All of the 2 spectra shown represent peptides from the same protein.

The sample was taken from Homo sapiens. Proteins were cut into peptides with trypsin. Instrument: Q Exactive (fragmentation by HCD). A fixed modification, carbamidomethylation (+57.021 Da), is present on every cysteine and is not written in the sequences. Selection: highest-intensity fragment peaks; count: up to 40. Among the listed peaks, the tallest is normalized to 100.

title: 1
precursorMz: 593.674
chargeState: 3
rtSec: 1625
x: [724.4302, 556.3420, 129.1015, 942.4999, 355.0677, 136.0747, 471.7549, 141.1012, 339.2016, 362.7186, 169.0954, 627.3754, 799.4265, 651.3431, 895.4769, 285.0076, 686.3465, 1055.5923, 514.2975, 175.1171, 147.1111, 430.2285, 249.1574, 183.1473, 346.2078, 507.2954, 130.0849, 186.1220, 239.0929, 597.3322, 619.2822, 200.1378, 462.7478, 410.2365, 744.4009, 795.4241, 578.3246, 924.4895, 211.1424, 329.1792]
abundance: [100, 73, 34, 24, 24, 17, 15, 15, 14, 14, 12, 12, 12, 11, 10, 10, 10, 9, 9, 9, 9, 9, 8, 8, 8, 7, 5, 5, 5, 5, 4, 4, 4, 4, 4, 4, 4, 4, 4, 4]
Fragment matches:
- y7, 724.43
- y5, 556.34
- y1-H2O, 129.10
- b9, 942.50
- b9++, 471.75
- int(PIQ), 339.20
- y7++, 362.72
- b4-NH3++, 169.10
- y6, 627.38
- int(PKDPTF), 686.35
- b10, 1055.59
- y1, 147.11
- int(IP-CO), 183.15
- y3, 346.21
- y1-NH3, 130.08
- int(GK), 186.12
- b6, 597.33
- y2-H2O, 200.14
- b9-H2O++, 462.75
- int(APIQ), 410.24
- b8, 795.42
- int(PAPIQA), 578.32
- b9-H2O, 924.49
- int(IP), 211.14
- y3-NH3, 329.18
Candidates:
1) AGKPKDPTFIPAPIQAK - confident

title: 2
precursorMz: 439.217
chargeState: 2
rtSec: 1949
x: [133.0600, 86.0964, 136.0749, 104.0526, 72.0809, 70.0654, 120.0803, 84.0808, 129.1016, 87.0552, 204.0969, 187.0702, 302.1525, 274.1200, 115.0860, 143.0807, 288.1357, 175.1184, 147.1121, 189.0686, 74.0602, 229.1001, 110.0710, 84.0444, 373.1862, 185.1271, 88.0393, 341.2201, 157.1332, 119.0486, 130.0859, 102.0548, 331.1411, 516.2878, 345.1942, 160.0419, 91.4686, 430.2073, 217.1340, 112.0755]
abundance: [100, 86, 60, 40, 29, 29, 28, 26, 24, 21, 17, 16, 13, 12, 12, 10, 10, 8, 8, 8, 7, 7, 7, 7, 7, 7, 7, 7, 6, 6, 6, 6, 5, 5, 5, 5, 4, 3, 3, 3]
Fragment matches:
- y1, 133.06
- Imm-L/I, 86.10
- Imm-M, 104.05
- Imm-V, 72.08
- Imm-N, 87.06
- y2, 204.10
- y2-NH3, 187.07
- int(AMV), 302.15
- b3, 274.12
- a2, 115.09
- b2, 143.08
- int(MVG), 288.14
- int(GM), 189.07
- b4, 373.19
- int(LA), 185.13
- int(LA-CO), 157.13
- a4, 345.19
- b5, 430.21
Candidates:
1) AAMVGMLAN - confident

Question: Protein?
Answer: Angiotensinogen (AGT, P01019).

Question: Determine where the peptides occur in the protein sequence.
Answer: AGKPKDPTFIPAPIQAK (50-66), AAMVGMLAN (94-102).

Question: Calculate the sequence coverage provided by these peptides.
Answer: 5% (26 of 476 residues).